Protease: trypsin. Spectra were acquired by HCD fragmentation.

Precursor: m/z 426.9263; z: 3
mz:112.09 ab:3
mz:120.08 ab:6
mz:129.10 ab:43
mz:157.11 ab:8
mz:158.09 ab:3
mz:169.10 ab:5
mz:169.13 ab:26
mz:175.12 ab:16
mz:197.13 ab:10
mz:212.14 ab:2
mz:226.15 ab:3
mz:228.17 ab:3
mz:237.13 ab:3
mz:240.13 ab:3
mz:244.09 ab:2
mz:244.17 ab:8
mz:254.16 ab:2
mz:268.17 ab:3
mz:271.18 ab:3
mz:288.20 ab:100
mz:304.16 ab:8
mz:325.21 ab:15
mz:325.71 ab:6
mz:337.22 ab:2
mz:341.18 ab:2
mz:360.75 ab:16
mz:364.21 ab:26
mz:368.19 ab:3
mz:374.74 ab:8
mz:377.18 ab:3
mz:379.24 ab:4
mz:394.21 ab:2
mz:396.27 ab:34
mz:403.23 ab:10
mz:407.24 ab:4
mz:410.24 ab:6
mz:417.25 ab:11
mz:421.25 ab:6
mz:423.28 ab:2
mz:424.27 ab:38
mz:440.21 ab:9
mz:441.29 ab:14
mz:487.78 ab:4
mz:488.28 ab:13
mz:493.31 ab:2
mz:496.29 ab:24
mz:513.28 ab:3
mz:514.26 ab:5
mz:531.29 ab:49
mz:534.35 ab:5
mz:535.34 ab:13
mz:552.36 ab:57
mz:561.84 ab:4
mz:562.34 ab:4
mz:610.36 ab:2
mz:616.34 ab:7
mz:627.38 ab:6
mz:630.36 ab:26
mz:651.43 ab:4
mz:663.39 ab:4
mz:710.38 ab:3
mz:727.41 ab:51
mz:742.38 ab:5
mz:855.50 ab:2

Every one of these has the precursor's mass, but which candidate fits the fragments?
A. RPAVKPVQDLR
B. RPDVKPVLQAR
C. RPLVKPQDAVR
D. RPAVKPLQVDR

It's A: RPAVKPVQDLR. Matched b and y fragment ions: 14 for A, 3 for B, 3 for C and 10 for D.

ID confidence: almost certain, 99%
Fragment annotation: 175.12 is y1 +R | 288.20 is y2 +L | 403.23 is y3 +D | 531.29 is y4 +Q | 630.36 is y5 +V | 727.41 is y6 +P | 364.21 is y6++ | 855.50 is y7 +K | 561.84 is y10++ +PAV | 254.16 is b2 +RP | 424.27 is b4 +AV | 552.36 is b5 +K | 374.74 is b7++ +PV | 496.29 is b9++ +QD | 157.11 is y1-H2O | 158.09 is y1-NH3 | 271.18 is y2-NH3 | 513.28 is y4-H2O | 514.26 is y4-NH3 | 710.38 is y6-NH3 | 237.13 is b2-NH3 | 407.24 is b4-NH3 | 534.35 is b5-H2O | 535.34 is b5-NH3 | 487.78 is b9-NH3++ | 396.27 is a4 | 421.25 is precursor-NH3+++ | 169.10 is internal PA | 169.13 is internal PV-CO | 197.13 is internal PV | 226.15 is internal KP | 228.17 is internal VK | 244.09 is internal QD | 268.17 is internal PAV | 440.21 is internal PVQD | 493.31 is internal PAVKP | 112.09 is immonium R-NH3 | 562.34 is y10++ isotope